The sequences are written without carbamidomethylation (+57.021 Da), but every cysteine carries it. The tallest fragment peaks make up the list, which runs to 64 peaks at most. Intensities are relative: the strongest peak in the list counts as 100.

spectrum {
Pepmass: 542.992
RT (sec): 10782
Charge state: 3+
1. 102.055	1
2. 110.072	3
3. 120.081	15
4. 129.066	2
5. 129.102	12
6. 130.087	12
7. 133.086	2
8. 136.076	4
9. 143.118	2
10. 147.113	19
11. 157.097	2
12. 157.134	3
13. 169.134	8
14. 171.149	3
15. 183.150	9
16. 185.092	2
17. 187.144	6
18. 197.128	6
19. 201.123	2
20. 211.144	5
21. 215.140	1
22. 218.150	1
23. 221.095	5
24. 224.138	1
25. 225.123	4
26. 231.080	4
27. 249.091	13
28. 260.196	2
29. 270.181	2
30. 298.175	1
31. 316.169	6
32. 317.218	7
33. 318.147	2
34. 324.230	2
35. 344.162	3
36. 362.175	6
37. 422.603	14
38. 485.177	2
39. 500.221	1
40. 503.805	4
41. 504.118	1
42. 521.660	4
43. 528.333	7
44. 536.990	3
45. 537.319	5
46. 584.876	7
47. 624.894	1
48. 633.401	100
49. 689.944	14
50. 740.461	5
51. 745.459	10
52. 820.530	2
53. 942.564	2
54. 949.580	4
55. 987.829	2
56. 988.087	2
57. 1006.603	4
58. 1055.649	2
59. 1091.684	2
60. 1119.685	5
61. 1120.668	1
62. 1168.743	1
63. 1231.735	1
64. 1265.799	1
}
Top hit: M(ox)TIPLLVRQIEGLK (high, 99%)
PTMs: oxidation on M1
Elemental formula: C73H131N19O20S
Calculated mass: 1625.9538 Da
Share of listed intensity explained: 74%
Bonds covered: 9 of 13
Precursor neutral mass: 1625.954 Da
Interpreted peaks: {"147.113": "y(1)", "260.196": "y(2)", "317.218": "y(3)", "942.564": "y(8)", "1055.649": "y(9)", "528.333": "y(9)^2+", "1168.743": "y(10)", "584.876": "y(10)^2+", "1265.799": "y(11)", "633.401": "y(11)^2+", "422.603": "y(11)^3+", "689.944": "y(12)^2+", "740.461": "y(13)^2+", "249.091": "b(2)", "362.175": "b(3)", "129.102": "y(1)-H2O", "130.087": "y(1)-NH3", "624.894": "y(11)-NH3^2+", "185.092": "b(2)-CH4SO", "231.080": "b(2)-H2O", "298.175": "b(3)-CH4SO", "344.162": "b(3)-H2O", "221.095": "a(2)", "521.660": "p-CH4SO^3+", "536.990": "p-H2O^3+", "537.319": "p-NH3^3+", "183.150": "int(IP-CO)", "187.144": "int(TI-CO)", "197.128": "int(TI-H2O)", "211.144": "int(IP)", "215.140": "int(TI)", "324.230": "int(IPL)", "102.055": "imm. E"}

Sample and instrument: The sample was taken from Homo sapiens. Sample details: method: Q Exactive, LC-MS/MS. Protein digestion was performed with trypsin. Fragmented using HCD.